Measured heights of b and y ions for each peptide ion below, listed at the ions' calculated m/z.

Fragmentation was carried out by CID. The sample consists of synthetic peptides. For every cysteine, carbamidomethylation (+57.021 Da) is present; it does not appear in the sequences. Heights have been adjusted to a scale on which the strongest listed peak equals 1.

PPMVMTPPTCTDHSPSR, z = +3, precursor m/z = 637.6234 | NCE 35
195.113; 0.02 <b(2)>
262.151; 0.03 <y(2)>
292.151; 0.08 <y(5)^2>
326.153; 0.08 <b(3)>
349.664; 0.03 <y(6)^2>
359.204; 0.15 <y(3)>
400.188; 0.05 <y(7)^2>
425.222; 0.15 <b(4)>
446.236; 0.32 <y(4)>
480.204; 0.11 <y(8)^2>
530.727; 0.04 <y(9)^2>
556.262; 0.11 <b(5)>
579.254; 0.15 <y(10)^2>
583.295; 0.23 <y(5)>
627.780; 1.00 <y(11)^2>
657.310; 0.26 <b(6)>
678.304; 0.35 <y(12)^2>
698.322; 0.11 <y(6)>
733.317; 0.18 <b(13)^2>
743.824; 0.28 <y(13)^2>
754.363; 0.06 <b(7)>
776.833; 0.24 <b(14)^2>
793.359; 0.44 <y(14)^2>
799.369; 0.11 <y(7)>
825.360; 0.03 <b(15)^2>
851.415; 0.03 <b(8)>
858.879; 0.22 <y(15)^2>
868.876; 0.05 <b(16)^2>
907.405; 0.20 <y(16)^2>
952.463; 0.05 <b(9)>
959.400; 0.08 <y(8)>
1060.448; 0.03 <y(9)>
1112.494; 0.02 <b(10)>
1157.500; 0.04 <y(10)>
1213.541; 0.02 <b(11)>
1254.553; 0.08 <y(11)>
1328.568; 0.08 <b(12)>
1355.601; 0.01 <y(12)>

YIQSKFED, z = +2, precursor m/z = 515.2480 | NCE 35
277.155; 0.33 <b(2)>
405.213; 0.17 <b(3)>
410.156; 0.17 <y(3)>
448.729; 0.25 <b(7)^2>
492.245; 0.08 <b(4)>
620.340; 0.08 <b(5)>
625.283; 0.33 <y(5)>
753.341; 1.00 <y(6)>
896.451; 0.17 <b(7)>

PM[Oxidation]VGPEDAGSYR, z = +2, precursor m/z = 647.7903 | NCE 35
245.095; 0.40 <b(2)>
338.182; 0.03 <y(2)>
344.164; 0.24 <b(3)>
399.175; 0.02 <y(7)^2>
401.185; 0.12 <b(4)>
425.214; 0.03 <y(3)>
447.701; 0.05 <y(8)^2>
476.212; 0.04 <y(9)^2>
482.236; 0.16 <y(4)>
498.238; 0.02 <b(5)>
525.746; 0.12 <y(10)^2>
553.273; 0.61 <y(5)>
599.264; 0.11 <y(11)^2>
627.281; 0.09 <b(6)>
668.300; 0.16 <y(6)>
742.308; 0.33 <b(7)>
797.342; 0.02 <y(7)>
813.345; 0.03 <b(8)>
870.366; 0.02 <b(9)>
894.395; 0.54 <y(8)>
951.417; 1.00 <y(9)>
957.398; 0.02 <b(10)>
1050.485; 0.95 <y(10)>
1120.462; 0.03 <b(11)>
1197.521; 0.03 <y(11)>

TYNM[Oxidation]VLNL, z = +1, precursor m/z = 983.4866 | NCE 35
379.161; 0.04 <b(3)>
526.197; 0.37 <b(4)>
605.333; 0.09 <y(5)>
625.265; 0.88 <b(5)>
719.376; 0.51 <y(6)>
738.349; 0.97 <b(6)>
852.392; 1.00 <b(7)>
882.439; 0.01 <y(7)>